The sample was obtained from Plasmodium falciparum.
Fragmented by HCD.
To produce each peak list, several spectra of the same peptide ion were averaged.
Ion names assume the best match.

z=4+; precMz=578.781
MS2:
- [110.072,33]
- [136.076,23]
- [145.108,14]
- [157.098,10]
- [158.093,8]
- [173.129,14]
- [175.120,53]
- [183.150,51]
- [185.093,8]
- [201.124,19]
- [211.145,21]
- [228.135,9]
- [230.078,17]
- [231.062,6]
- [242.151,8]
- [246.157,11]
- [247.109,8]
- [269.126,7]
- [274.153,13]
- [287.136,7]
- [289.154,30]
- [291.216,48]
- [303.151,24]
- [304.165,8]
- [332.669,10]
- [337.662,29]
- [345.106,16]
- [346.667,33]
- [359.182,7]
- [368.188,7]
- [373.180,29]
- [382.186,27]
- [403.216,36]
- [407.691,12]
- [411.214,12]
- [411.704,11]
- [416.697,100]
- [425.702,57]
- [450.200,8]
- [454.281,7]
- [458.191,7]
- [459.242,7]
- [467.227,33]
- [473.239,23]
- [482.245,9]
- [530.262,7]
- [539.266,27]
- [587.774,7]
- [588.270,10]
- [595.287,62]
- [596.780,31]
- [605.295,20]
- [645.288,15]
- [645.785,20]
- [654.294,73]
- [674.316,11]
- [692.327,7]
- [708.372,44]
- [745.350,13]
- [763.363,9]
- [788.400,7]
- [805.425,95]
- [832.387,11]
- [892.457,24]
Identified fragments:
mz,ion
175.120,y1+ +R
304.165,y2+ +E
467.227,y3+ +Y
595.287,y4+ +Q
708.372,y5+ +L
805.425,y6+ +P
403.216,y6++
892.457,y7+ +S
274.153,b1+ +[+144.1021]-E
411.214,b2+ +H
605.295,b4+ +GH
303.151,b4++
692.327,b5+ +S
346.667,b5++
763.363,b6+ +A
382.186,b6++
425.702,b7++ +S
482.245,b8++ +L
539.266,b9++ +N
596.780,b10++ +D
654.294,b11++ +D
158.093,y1-NH3+
287.136,y2-NH3+
450.200,y3-NH3+
788.400,y6-NH3+
674.316,b5-H2O+
337.662,b5-H2O++
745.350,b6-H2O+
373.180,b6-H2O++
832.387,b7-H2O+
416.697,b7-H2O++
473.239,b8-H2O++
530.262,b9-H2O++
587.774,b10-H2O++
588.270,b10-NH3++
645.288,b11-H2O++
645.785,b11-NH3++
246.157,a1+
157.098,internal-SP-CO
173.129,internal-SL-CO
183.150,internal-PL-CO
185.093,internal-SP
201.124,internal-SL
211.145,internal-PL
228.135,internal-LN
230.078,internal-ND
231.062,internal-DD
242.151,internal-LQ
345.106,internal-NDD
458.191,internal-LNDD
110.072,imm. H
136.076,imm. Y
145.108,cleaved tag
Peptide: [+144.1021]-EHGHSASLNDDLSPLQYER, 99%
Modified residues: an iTRAQ 4-plex tag on the N-terminus | Formula: C95[13C]3H150N29[15N]O35 | Share of listed intensity explained: 89%